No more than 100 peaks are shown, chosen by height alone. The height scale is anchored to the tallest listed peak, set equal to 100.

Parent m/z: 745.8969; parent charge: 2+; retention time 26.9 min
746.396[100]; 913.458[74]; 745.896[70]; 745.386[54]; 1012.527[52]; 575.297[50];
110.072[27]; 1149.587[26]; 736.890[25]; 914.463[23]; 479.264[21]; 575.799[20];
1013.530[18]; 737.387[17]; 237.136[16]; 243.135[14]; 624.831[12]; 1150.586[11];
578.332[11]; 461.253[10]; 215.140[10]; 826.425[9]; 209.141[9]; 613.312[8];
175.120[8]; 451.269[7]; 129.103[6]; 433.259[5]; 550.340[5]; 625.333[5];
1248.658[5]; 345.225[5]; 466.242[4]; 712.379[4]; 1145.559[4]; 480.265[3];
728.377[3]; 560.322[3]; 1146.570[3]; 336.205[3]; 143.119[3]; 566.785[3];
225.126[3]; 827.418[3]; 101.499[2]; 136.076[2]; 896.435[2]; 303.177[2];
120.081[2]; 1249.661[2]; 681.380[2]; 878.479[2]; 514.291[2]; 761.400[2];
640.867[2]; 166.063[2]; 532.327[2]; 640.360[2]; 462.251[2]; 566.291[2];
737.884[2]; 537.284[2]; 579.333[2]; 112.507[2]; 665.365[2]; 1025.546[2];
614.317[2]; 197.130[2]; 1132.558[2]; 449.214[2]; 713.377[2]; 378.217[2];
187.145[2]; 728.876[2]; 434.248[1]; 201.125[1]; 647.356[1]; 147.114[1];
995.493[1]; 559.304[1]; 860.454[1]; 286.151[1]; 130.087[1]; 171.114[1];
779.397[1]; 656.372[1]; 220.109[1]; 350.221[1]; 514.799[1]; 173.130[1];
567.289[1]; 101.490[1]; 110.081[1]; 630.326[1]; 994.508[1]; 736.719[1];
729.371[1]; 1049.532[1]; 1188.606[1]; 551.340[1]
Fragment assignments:
H immonium 110.072
F immonium 120.081
Y immonium 136.076
y1+ 175.120
VH-CO internal 209.141
a2+ 215.140
b2-H2O+ 225.126
VH internal 237.136
b2+ 243.135
y2-NH3+ 286.151
y2+ 303.177
VHV internal 336.205
LVH internal 350.221
y3-NH3+ 449.214
a4+ 451.269
b4-H2O+ 461.253
y3+ 466.242
b4+ 479.264
b4+ 13C 480.265
a5+ 550.340
a5+ 13C 551.340
b5-H2O+ 560.322
y9-H2O++ 566.291
y9-NH3++ 566.785
y9-NH3++ 13C 567.289
y9++ 575.297
y9++ 13C 575.799
b5+ 578.332
b5+ 13C 579.333
y4+ 613.312
y4+ 13C 614.317
y10++ 624.831
y10++ 13C 625.333
b6-H2O+ 647.356
b6+ 665.365
y11++ 681.380
y5+ 712.379
y5+ 13C 713.377
precursor-H2O++ 736.890
precursor-H2O++ 13C 737.387
precursor-H2O++ 13C2 737.884
precursor++ 745.896
precursor++ 13C 746.396
b7-H2O+ 761.400
y6+ 826.425
b8+ 878.479
y7-NH3+ 896.435
y7+ 913.458
y7+ 13C 914.463
y8-H2O+ 994.508
y8-NH3+ 995.493
y8+ 1012.527
y8+ 13C 1013.530
b9+ 1025.546
y9-NH3+ 1132.558
y9+ 1149.587
y9+ 13C 1150.586
b10+ 1188.606
y10+ 1248.658
y10+ 13C 1249.661
Suggested sequence: ELVHVSNVFYQR
Certainty: 99%
Precursor mass error: +7.7 ppm
Matched intensity: 85%
Bond coverage: 11 of 11
Protein match: Acetylornithine aminotransferase (argD, A0A4P6HPV3)
Position in protein: 72-83
Neutral mass: 1489.779 Da

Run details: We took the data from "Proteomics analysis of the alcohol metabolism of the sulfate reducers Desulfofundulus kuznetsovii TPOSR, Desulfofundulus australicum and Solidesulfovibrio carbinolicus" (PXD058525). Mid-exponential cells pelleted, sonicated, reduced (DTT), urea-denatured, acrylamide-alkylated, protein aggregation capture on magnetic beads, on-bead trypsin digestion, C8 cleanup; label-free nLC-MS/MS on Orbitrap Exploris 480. The sample: material: cells; genotype: wild type; treatment: electron donor: methanol; dose: 20 mM; medium: sulfate basal medium with cobalt and vitamin B12; time: mid-exponential phase. Proteolytic enzyme: trypsin. Instrument used: Orbitrap Exploris 480. Fragmentation used: HCD.